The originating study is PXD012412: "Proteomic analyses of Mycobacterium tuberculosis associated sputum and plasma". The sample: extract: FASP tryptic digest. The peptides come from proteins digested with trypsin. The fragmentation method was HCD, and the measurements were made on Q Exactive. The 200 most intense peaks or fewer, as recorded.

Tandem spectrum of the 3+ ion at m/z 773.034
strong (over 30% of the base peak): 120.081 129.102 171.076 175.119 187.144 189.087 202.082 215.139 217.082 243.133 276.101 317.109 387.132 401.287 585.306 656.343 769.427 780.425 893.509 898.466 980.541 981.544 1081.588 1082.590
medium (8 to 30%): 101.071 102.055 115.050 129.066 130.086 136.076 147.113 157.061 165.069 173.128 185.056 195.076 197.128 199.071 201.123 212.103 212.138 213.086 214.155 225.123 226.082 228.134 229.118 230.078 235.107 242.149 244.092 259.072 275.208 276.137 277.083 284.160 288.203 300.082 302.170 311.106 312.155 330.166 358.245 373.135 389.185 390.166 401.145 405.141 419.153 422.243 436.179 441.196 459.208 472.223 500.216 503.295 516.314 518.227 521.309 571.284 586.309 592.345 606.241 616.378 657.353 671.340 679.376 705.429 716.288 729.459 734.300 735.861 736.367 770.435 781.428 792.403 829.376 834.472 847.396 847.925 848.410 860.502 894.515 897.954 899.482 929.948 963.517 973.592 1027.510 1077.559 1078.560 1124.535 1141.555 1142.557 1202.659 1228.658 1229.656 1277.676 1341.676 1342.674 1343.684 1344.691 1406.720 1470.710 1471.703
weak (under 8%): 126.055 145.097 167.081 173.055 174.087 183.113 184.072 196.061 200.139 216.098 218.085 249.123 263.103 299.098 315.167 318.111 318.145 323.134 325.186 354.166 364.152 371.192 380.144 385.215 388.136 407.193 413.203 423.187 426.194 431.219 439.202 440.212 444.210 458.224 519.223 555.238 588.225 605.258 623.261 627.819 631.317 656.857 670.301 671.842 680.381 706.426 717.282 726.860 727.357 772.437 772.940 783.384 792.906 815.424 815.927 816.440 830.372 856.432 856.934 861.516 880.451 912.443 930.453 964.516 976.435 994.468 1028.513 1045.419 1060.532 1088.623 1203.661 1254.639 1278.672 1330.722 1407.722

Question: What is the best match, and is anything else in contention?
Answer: TDLEM(ox)QIESLNEELAYM(ox)KK (confident)

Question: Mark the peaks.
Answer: 147.113 = y1; 275.208 = y2; 422.243 = y3; 585.306 = y4; 656.343 = y5; 769.427 = y6; 385.215 = y6^2; 898.466 = y7; 1027.510 = y8; 1141.555 = y9; 571.284 = y9^2; 1254.639 = y10; 627.819 = y10^2; 1341.676 = y11; 671.340 = y11^2; 1470.710 = y12; 735.861 = y12^2; 792.403 = y13^2; 856.432 = y14^2; 929.948 = y15^2; 994.468 = y16^2; 217.082 = b2; 330.166 = b3; 459.208 = b4; 606.241 = b5; 734.300 = b6; 976.435 = b8; 129.102 = y1-H2O; 130.086 = y1-NH3; 358.245 = y3-CH4SO; 521.309 = y4-CH4SO; 592.345 = y5-CH4SO; 705.429 = y6-CH4SO; 834.472 = y7-CH4SO; 880.451 = y7-H2O; 963.517 = y8-CH4SO; 1077.559 = y9-CH4SO; 1124.535 = y9-NH3; 1277.676 = y11-CH4SO; 1406.720 = y12-CH4SO; 726.860 = y12-H2O^2; 847.925 = y14-NH3^2; 897.954 = y15-CH4SO^2; 199.071 = b2-H2O; 312.155 = b3-H2O; 441.196 = b4-H2O; 670.301 = b6-CH4SO; 716.288 = b6-H2O; 783.384 = b7-CH4SO; 829.376 = b7-H2O; 189.087 = a2; 302.170 = a3; 315.167 = internal-SLN; 371.192 = internal-QIE; 373.135 = internal-NEE; 387.132 = internal-EM(ox)Q-H2O; 389.185 = internal-M(ox)QI; 390.166 = internal-LEM(ox); 405.141 = internal-EM(ox)Q; 439.202 = internal-YM(ox)K; 444.210 = internal-ESLN; 458.224 = internal-QIES; 518.227 = internal-LEM(ox)Q; 101.071 = Q immonium; 102.055 = E immonium; 136.076 = Y immonium; 218.085 = b2 13C; 388.136 = internal-EM(ox)Q-H2O 13C; 586.309 = y4 13C; 671.842 = y11^2 13C; 727.357 = y12-H2O^2 13C; 736.367 = y12^2 13C; 770.435 = y6 13C; 792.906 = y13^2 13C; 830.372 = b7-H2O 13C; 856.934 = y14^2 13C; 930.453 = y15^2 13C; 964.516 = y8-CH4SO 13C; 1028.513 = y8 13C; 1078.560 = y9-CH4SO 13C; 1142.557 = y9 13C; 1278.672 = y11-CH4SO 13C; 1342.674 = y11 13C; 1407.722 = y12-CH4SO 13C; 1471.703 = y12 13C